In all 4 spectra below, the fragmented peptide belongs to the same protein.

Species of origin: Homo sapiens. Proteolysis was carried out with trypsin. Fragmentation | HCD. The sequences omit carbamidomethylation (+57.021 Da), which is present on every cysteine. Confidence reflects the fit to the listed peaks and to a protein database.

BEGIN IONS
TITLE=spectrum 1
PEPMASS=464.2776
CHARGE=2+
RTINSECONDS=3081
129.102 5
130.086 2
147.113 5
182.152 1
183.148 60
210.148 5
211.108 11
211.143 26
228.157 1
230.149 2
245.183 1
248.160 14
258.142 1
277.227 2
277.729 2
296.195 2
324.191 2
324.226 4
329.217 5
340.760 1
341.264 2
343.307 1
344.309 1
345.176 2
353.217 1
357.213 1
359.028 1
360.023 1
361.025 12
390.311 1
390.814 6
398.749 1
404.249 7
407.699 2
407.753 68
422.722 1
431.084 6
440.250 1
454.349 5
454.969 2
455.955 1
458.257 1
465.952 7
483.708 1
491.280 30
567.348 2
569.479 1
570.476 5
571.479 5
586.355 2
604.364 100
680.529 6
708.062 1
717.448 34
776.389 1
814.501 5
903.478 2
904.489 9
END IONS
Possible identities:
  [+42.0106]-APIISGVTK, probability 99%
Fragment ions: y6 (604.364); y8²⁺ (407.753); internal PI-CO (183.148); y7 (717.448); y5 (491.280); internal PI (211.143); y2 (248.160); b2 (211.108); y4 (404.249); y8 (814.501); y1 (147.113); y3-H2O (329.217); y1-H2O (129.102); internal PII (324.226); internal SGVT (345.176); y6-H2O (586.355); y2-H2O (230.149); a3 (296.195); b3 (324.191); y1-NH3 (130.086); internal PIISGV (567.348); internal ISG (258.142); y8-H2O²⁺ (398.749); internal ISGV (357.213)

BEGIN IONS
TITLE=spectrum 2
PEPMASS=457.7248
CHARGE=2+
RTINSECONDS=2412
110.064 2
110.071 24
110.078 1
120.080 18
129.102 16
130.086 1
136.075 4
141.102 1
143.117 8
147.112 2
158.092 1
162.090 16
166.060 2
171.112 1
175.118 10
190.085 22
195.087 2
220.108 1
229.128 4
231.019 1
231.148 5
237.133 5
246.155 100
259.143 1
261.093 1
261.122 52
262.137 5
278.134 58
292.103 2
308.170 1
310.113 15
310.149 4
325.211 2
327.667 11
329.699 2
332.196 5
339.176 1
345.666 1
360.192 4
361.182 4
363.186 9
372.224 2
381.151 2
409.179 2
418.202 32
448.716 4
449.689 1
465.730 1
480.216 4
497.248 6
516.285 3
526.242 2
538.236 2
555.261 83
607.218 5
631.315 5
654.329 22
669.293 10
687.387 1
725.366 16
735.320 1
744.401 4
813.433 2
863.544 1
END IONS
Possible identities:
  [+42.0106]-FAVHGDAR, probability 99%
Fragment ions: y2 (246.155); y5 (555.261); y5²⁺ (278.134); b2 (261.122); y4 (418.202); imm H (110.071); b1 (190.085); y6 (654.329); imm F (120.080); y7 (725.366); a1 (162.090); internal HGD (310.113); y6²⁺ (327.667); b6 (669.293); y1 (175.118); y7²⁺ (363.186); internal AV-CO (143.117); b4 (497.248); internal VH (237.133); a3 (332.196); b3 (360.192); parent-H2O²⁺ (448.716); y2-NH3 (229.128); y3 (361.182); internal HGDA (381.151); y5-NH3 (538.236); internal HG (195.087); internal VHGD (409.179); internal AV (171.112); y1-NH3 (158.092); internal AVH (308.170)

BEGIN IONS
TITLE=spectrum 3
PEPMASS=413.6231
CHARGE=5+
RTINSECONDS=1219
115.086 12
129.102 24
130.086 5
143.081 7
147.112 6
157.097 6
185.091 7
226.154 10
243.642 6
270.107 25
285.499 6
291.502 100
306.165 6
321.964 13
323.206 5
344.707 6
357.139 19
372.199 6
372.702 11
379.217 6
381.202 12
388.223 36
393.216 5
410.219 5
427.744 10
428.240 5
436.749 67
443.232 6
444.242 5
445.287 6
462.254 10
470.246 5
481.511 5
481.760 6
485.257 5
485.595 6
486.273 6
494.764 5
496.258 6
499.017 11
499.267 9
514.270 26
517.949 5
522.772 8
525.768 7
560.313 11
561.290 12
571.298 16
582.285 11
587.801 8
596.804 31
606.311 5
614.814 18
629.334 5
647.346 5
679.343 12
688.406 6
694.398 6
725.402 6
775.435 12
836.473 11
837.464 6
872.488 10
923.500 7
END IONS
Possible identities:
  AANRTPPKSPGDPSKDRAAK, probability 99%
Fragment ions: y8³⁺ (291.502); y8²⁺ (436.749); y7²⁺ (388.223); b12²⁺ (596.804); b5 (514.270); internal PGD (270.107); y1-H2O (129.102); internal SPGD (357.139); y12²⁺ (614.814); y11²⁺ (571.298); a2 (115.086); y7 (775.435); y11³⁺ (381.202); y5 (560.313); internal PKSPGD (582.285); b8 (836.473); y8 (872.488); internal PK (226.154); b9²⁺ (462.254); y8-H2O²⁺ (427.744); b12-H2O²⁺ (587.801); y10²⁺ (522.772); b9 (923.500); b2 (143.081); internal SP (185.091); b6²⁺ (306.165); b5-H2O (496.258); internal ANRT (443.232); internal SP-CO (157.097); y1 (147.112); a5 (486.273); y4 (445.287); y6²⁺ (344.707); y6 (688.406); y14³⁺ iso1 (485.595); y7-H2O²⁺ (379.217); internal NRT (372.199); y14³⁺ (485.257); y1-NH3 (130.086); y8-NH3²⁺ (428.240); internal PPK (323.206)

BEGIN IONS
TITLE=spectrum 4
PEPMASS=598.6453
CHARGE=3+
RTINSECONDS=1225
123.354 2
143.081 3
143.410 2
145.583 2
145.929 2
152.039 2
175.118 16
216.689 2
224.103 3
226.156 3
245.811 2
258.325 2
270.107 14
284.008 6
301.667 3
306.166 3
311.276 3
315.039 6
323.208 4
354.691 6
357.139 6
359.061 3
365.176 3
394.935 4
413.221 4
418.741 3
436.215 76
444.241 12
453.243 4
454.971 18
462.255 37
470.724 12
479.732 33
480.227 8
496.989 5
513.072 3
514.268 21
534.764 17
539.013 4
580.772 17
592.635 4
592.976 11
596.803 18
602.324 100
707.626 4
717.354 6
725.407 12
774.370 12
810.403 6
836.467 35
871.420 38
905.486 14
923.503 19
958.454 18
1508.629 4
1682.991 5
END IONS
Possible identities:
  AANRTPPKSPGDPSKDR, probability 99%
Fragment ions: y5 (602.324); y8²⁺ (436.215); y8 (871.420); b9²⁺ (462.255); b8 (836.467); y9²⁺ (479.732); b5 (514.268); b9 (923.503); y9 (958.454); b12²⁺ (596.803); y1 (175.118); internal PGD (270.107); b9-H2O (905.486); y9-H2O²⁺ (470.724); y7 (774.370); parent-NH3³⁺ (592.976); b7²⁺ (354.691); b16²⁺ (810.403); internal SPGD (357.139); y6 (717.354); internal PPK (323.208); parent-H2O³⁺ (592.635); b4 (413.221); b9-H2O²⁺ (453.243); b8²⁺ (418.741); b2 (143.081); b6²⁺ (306.166); internal PK (226.156); y5²⁺ (301.667)

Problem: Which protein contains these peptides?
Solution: Tubulin polymerization-promoting protein (TPPP, O94811).

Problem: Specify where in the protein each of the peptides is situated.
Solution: AANRTPPKSPGDPSKDR (10-26), AANRTPPKSPGDPSKDRAAK (10-29), FAVHGDAR (58-65), APIISGVTK (148-156).

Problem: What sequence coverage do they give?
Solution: Sequence coverage: 37/219 residues, 17%.